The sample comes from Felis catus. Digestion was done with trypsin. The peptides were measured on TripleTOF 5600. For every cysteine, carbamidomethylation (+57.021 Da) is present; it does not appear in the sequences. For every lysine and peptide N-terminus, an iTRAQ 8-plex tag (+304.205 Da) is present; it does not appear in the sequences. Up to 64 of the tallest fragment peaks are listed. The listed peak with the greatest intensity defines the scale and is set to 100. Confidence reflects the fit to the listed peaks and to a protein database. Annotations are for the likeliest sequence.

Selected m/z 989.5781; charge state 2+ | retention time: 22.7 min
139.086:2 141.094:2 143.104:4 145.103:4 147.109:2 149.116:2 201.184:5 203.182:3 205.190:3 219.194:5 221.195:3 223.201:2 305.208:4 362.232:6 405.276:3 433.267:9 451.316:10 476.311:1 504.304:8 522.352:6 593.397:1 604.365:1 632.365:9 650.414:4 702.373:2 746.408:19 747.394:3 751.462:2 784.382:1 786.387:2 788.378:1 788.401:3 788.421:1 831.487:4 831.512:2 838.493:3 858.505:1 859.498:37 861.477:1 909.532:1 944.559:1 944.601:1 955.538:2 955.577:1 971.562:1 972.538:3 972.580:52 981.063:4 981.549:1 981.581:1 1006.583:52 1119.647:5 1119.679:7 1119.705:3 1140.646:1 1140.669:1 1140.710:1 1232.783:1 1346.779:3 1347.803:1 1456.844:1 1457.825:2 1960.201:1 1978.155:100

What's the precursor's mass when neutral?
Computed: 1977.142 Da. Method: (m/z − 1.00728) × 2.

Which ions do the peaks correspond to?
- 362.232: b1
- 405.276: a2
- 433.267: b2
- 451.316: y1
- 476.311: a3
- 504.304: b3
- 522.352: y2
- 593.397: y3
- 632.365: b4
- 650.414: y4
- 746.408: b5
- 751.462: y5
- 838.493: y6
- 859.498: b6
- 909.532: y7
- 955.538: b7-NH3
- 972.580: b7
- 981.063: parent-NH3++
- 1006.583: y8
- 1119.679: y9
- 1140.669: b9
- 1346.779: y11
- 1456.844: y12-H2O
- 1457.825: y12-NH3
- 1978.155: parent

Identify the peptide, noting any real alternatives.
GAAQNIIPASTGAAK (confidence 99%)

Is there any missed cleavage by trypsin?
Zero.